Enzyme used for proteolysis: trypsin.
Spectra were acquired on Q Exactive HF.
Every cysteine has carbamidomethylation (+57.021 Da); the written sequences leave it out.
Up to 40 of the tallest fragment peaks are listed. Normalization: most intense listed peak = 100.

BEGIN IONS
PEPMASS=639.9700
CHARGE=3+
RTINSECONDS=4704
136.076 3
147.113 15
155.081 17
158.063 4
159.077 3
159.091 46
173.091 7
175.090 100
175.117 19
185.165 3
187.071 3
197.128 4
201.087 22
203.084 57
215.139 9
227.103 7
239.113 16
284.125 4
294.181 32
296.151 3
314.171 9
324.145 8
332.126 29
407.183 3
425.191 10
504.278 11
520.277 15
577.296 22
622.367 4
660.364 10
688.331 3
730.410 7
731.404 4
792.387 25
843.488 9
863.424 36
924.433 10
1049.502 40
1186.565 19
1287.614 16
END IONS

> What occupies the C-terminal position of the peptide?
Lysine, written K.

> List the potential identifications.
1. MAELWTHWASQGPEFK, probability 0.99

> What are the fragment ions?
175.090 -> a2, 203.084 -> b2, 159.091 -> immonium W, 1049.502 -> y9, 863.424 -> y8, 294.181 -> y2, 332.126 -> b3, 792.387 -> y7, 577.296 -> y5, 201.087 -> internal AE, 1186.565 -> y10, 155.081 -> internal GP, 239.113 -> internal TH, 1287.614 -> y11, 520.277 -> y4, 147.113 -> y1, 425.191 -> internal WTH, 314.171 -> internal AEL, 324.145 -> internal HW, 173.091 -> internal AE-CO, 227.103 -> internal PE, 284.125 -> internal GPE, 688.331 -> y6-NH3, 296.151 -> internal HW-CO, 159.077 -> internal AS, 407.183 -> internal WTH-H2O

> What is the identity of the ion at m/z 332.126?
The m/z 332.126 peak is b3, meaning the first 3 residues (MAE), charge 1+.

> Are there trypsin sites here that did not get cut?
Missed cleavages: none.